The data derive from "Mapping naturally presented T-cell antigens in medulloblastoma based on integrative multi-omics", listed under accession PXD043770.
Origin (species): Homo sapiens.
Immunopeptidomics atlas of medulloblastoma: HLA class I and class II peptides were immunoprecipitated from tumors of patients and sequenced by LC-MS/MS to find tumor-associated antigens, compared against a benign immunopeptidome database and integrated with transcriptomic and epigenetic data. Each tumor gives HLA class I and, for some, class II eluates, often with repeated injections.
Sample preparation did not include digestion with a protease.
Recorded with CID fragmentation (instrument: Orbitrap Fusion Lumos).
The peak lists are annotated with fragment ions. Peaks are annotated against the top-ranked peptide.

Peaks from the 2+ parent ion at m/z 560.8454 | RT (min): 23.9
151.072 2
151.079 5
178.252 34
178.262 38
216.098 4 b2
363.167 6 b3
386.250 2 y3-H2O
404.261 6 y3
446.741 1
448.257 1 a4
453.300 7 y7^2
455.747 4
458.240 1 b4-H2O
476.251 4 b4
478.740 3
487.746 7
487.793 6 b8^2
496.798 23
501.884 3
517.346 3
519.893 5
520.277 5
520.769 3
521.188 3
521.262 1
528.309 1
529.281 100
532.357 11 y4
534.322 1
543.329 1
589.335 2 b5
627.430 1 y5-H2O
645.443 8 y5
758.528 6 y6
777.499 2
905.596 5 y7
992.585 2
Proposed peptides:
1) SQFLIKTRK (high, 99%)
Modified residues: none | Formula: C51H89N15O13 | Theoretical neutral mass: 1119.6764 Da | Backbone bonds with an ion: 6 of 8 | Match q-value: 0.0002 | From protein: Coagulation factor V (F5, P12259) | Protein positions: 1023-1031 | Organism: Homo sapiens | Neutral mass: 1119.676 Da | Residues whose order the peaks leave open: S1-Q2, T7-R8